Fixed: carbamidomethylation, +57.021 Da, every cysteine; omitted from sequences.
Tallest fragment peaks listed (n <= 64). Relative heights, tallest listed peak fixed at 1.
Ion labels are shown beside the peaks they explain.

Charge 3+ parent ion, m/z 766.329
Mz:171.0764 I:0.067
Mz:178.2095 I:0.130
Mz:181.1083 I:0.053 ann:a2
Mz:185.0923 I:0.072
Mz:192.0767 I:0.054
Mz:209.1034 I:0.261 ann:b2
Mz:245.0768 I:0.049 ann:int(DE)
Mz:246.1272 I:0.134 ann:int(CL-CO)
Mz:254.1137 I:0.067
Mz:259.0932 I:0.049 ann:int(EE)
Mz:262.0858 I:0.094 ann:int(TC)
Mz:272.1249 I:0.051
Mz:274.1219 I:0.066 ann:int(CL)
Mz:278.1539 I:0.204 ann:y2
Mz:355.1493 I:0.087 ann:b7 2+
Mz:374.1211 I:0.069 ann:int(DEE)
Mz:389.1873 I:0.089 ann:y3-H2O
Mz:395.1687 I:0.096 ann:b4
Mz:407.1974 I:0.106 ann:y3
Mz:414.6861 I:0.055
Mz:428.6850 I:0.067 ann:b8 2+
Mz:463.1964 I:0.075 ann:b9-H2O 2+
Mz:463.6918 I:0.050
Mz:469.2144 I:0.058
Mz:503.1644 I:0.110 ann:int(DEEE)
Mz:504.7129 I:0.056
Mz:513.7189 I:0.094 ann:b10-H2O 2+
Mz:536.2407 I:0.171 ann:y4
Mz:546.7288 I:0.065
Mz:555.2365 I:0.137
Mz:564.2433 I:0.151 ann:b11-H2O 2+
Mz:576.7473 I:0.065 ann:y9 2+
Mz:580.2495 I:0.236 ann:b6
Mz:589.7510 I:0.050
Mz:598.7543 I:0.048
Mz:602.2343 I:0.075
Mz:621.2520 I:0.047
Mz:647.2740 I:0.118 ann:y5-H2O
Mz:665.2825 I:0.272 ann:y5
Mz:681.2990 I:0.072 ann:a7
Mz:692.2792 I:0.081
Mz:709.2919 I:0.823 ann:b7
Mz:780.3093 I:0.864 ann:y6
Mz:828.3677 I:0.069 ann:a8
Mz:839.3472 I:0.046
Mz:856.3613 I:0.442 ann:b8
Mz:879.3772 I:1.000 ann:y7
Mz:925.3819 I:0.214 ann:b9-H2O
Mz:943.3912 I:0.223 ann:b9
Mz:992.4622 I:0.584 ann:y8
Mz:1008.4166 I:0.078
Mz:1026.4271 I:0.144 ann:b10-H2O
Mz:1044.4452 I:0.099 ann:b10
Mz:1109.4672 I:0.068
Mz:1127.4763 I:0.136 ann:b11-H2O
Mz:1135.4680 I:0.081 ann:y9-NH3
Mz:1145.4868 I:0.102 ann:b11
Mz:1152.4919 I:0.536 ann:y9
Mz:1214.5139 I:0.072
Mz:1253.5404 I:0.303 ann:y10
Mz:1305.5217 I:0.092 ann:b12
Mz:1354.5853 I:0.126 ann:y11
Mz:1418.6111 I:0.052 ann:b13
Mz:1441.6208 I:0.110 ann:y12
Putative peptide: AHGEGQEFSTTCLVDEEEMK, high, 99%
Calculated monoisotopic mass: 2295.9624 Da
Intensity explained: 86%
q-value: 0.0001
Observed mass: 2295.965 Da
Order taken from the database: A1-H2, G3-E4, G5-Q6, M19-K20

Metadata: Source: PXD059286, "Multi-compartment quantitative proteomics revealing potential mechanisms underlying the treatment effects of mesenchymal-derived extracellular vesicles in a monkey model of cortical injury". Sample from Macaca mulatta. Recorded for this sample: material: depleted plasma; health: cortical injury of primary motor cortex; time: 14 days after injury (before second infusion). The enzyme used for digestion was trypsin. The fragmentation method was HCD, and the measurements were made on Orbitrap Fusion Lumos.